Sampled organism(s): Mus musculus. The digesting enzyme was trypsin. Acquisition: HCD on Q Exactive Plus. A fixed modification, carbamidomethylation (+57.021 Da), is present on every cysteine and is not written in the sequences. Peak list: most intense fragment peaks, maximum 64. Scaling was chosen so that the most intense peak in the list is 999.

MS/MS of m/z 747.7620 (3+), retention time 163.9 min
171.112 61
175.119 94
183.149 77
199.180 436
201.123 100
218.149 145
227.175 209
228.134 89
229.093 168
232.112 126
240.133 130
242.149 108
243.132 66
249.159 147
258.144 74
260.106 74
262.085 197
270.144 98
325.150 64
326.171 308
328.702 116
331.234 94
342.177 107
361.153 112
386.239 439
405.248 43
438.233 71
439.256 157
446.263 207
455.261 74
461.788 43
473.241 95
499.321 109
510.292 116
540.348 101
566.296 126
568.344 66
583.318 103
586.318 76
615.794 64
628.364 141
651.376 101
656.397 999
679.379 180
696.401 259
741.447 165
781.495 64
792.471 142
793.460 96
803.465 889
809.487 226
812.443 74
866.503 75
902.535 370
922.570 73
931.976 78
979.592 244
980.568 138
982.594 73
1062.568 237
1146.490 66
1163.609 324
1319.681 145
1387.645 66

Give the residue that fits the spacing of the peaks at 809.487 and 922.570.
The separation is 113.083, consistent with leucine or isoleucine (L/I) at residue mass 113.084.

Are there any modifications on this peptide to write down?
Nope.

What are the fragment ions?
656.397 = y6, 803.465 = y7, 199.180 = a2, 902.535 = y8, 1163.609 = y10, 326.171 = int(PID), 696.401 = b8, 979.592 = b11, 1062.568 = y9, 809.487 = b9, 227.175 = b2, 446.263 = y4, 262.085 = int(TC), 679.379 = b8-NH3, 229.093 = int(NGG), 439.256 = int(PIDL), 218.149 = y2, 240.133 = int(GVT-H2O), 232.112 = int(CV-CO), 510.292 = int(PIDLA), 328.702 = y6(2+), 361.153 = int(VTC), 242.149 = int(GIA), 342.177 = int(INGG), 540.348 = a6, 201.123 = y2-NH3, 473.241 = int(FPID), 331.234 = y3, 228.134 = int(IN), 260.106 = int(CV), 455.261 = b5, 258.144 = int(GVT), 922.570 = b10, 438.233 = b5-NH3, 568.344 = b6, 781.495 = a9, 171.112 = int(GI)

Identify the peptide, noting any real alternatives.
  LINGGIAGLIGVTCVFPIDLAK | 0.99

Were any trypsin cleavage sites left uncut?
The peptide contains none.

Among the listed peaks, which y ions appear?
y2, y3, y4, y6, y7, y8, y9 and y10.

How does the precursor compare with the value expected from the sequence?
Using the theoretical m/z of 747.7607, one obtains an error of +1.7 ppm.